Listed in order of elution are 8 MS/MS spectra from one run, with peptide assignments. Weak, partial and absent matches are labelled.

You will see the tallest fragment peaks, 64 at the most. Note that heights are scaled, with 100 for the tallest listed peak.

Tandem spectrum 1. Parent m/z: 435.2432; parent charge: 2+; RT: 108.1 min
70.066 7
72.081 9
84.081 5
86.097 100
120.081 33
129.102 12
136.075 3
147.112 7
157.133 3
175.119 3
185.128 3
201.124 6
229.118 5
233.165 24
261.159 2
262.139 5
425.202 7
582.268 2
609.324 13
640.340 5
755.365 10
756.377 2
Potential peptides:
1) FIAIYDK (high)
Intensity explained: 81%
Species: Pseudomonas putida
Order not fixed by the main ion series: F1-I2, A3-I4
Fragment ions: 147.112 y1 +K | 262.139 y2 +D | 425.202 y3 +Y | 609.324 y5 +AI | 261.159 b2 +FI | 129.102 y1-H2O | 233.165 a2 | 157.133 internal-IA-CO | 185.128 internal-IA | 84.081 imm(K-NH3) | 86.097 imm(L/I) | 120.081 imm(F) | 136.075 imm(Y)

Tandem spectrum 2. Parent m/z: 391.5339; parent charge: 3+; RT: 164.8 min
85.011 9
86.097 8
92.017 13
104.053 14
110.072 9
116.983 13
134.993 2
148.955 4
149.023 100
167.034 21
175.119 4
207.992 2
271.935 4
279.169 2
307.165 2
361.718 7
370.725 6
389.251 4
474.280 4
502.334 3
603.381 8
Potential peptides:
1) MDWHTLLTR (very high)
Intensity explained: 26%
Species: Pseudomonas putida
Order not fixed by the main ion series: M1-W3, L7-T8
Fragment ions: 175.119 y1 +R | 389.251 y3 +LT | 502.334 y4 +L | 603.381 y5 +T | 370.725 y6++ +H | 361.718 y6-H2O++ | 86.097 imm(L/I) | 104.053 imm(M) | 110.072 imm(H)

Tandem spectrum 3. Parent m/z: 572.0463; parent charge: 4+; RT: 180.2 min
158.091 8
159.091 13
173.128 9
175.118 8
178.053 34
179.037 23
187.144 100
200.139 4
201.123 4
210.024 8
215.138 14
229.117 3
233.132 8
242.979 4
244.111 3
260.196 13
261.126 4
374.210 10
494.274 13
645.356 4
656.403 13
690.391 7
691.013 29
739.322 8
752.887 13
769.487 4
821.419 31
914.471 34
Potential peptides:
1) TLGWSVHDSLRDDLPVTAFR (high)
Intensity explained: 67%
Species: Pseudomonas putida
Order not fixed by the main ion series: T1-L2, G3-W4, S5-V6, D8-L14, P15-V16, T17-F19
Fragment ions: 175.118 y1 +R | 494.274 y4 +TAF | 690.391 y6 +PV | 752.887 y13++ | 821.419 y14++ +H | 914.471 y16++ +SV | 691.013 y18+++ +GW | 215.138 b2 +TL | 158.091 y1-NH3 | 187.144 a2 | 173.128 internal-SL-CO | 201.123 internal-SL | 229.117 internal-DL | 159.091 imm(W)

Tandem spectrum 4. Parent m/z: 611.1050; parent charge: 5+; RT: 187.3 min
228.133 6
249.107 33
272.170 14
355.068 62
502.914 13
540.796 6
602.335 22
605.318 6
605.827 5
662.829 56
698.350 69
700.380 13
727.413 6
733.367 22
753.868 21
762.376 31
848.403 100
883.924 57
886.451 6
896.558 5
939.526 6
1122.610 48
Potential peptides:
1) DTEKLLADTANLAGDQADELREQIHER (high)
Intensity explained: 61%
Species: Pseudomonas putida
Order not fixed by the main ion series: D1-L6, A7-D8, T9-L12, G14-D15, L20-R27
Fragment ions: 540.796 y8++ | 605.318 y9++ +E | 662.829 y10++ +D | 698.350 y11++ +A | 762.376 y12++ +Q | 848.403 y14++ +GD | 883.924 y15++ +A | 700.380 b6 | 886.451 b8 +AD | 753.868 y12-NH3++ | 228.133 internal-NL

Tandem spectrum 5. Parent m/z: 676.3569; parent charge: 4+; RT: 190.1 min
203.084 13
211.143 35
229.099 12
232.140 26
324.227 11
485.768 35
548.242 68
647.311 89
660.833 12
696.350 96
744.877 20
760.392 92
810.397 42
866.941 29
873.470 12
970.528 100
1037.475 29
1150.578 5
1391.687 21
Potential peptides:
1) FSKTEVHYGSALAPMLPILVSNDGR (high)
Intensity explained: 94%
Species: Pseudomonas putida
Order not fixed by the main ion series: F1-L12, S21-D23, G24-R25
Fragment ions: 232.140 y2 +GR | 548.242 y5 +SND | 647.311 y6 +V | 760.392 y7 +L | 873.470 y8 +I | 970.528 y9 +P | 485.768 y9++ | 660.833 b12++ | 1391.687 b13 +A | 696.350 b13++ | 744.877 b14++ +P | 810.397 b15++ +M | 866.941 b16++ +L | 211.143 internal-LP | 229.099 internal-PM | 324.227 internal-LPI

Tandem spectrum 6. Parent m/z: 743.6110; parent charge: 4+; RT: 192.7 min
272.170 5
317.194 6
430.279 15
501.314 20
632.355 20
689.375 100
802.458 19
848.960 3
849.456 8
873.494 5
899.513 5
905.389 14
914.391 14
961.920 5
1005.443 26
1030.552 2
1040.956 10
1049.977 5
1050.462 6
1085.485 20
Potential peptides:
1) RSESEYDTFGVGHSSTSISAALGMAIAAR (high)
Intensity explained: 90%
Species: Pseudomonas putida
Order not fixed by the main ion series: R1-S17, I18-A20, A27-R29
Fragment ions: 317.194 y3 +AAR | 430.279 y4 +I | 501.314 y5 +A | 632.355 y6 +M | 689.375 y7 +G | 802.458 y8 +L | 873.494 y9 +A | 914.391 b17++ | 1049.977 b20++ +ISA | 1085.485 b21++ +A | 905.389 b17-H2O++ | 961.920 b18-H2O++ | 1005.443 b19-H2O++ | 1040.956 b20-H2O++

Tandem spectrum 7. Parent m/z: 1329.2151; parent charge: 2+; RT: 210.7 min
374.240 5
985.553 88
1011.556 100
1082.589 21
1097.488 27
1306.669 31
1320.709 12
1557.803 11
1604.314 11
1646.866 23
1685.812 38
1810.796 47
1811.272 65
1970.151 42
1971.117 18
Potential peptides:
1) STELAGEPIVQILSHAPGNGQAIGGLK (low)
Fragment ions: 374.240 y4 | 1011.556 y11 | 1082.589 y12 +A | 1306.669 y14 +SH | 1970.151 y20 | 985.553 y20++ | 1646.866 b16 | 1557.803 b15-H2O | 1320.709 parent-NH3++

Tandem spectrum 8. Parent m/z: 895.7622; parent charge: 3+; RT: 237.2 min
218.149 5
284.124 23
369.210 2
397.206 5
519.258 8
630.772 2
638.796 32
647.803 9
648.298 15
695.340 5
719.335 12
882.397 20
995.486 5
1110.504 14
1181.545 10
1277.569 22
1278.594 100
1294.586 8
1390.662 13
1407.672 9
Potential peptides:
1) QALNWNHGPFEIPADIYAEWDAK (high)
Intensity explained: 99%
Species: Pseudomonas putida
Order not fixed by the main ion series: Q1-E11, W20-D21, A22-K23
Fragment ions: 218.149 y2 +AK | 519.258 y4 +WD | 648.298 y5 +E | 719.335 y6 +A | 882.397 y7 +Y | 995.486 y8 +I | 1110.504 y9 +D | 1181.545 y10 +A | 1278.594 y11 +P | 1294.586 b11 | 647.803 b11++ | 1407.672 b12 +I | 1277.569 b11-NH3 | 638.796 b11-H2O++ | 1390.662 b12-NH3 | 695.340 b12-H2O++ | 284.124 internal-PAD | 397.206 internal-IPAD

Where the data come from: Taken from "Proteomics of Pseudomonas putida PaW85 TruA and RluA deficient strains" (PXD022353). This one is from Pseudomonas putida KT2440. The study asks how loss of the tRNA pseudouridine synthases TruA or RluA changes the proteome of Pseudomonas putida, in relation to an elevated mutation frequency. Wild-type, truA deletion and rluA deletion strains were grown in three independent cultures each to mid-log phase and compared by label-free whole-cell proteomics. Sample conditions: strain: PaW85 (KT2440 isogenic); material: whole cells; genotype: rluA deletion; medium: M9 glucose + casamino acids; time: mid-log phase. Digestion: trypsin. Instrument | LTQ Orbitrap XL.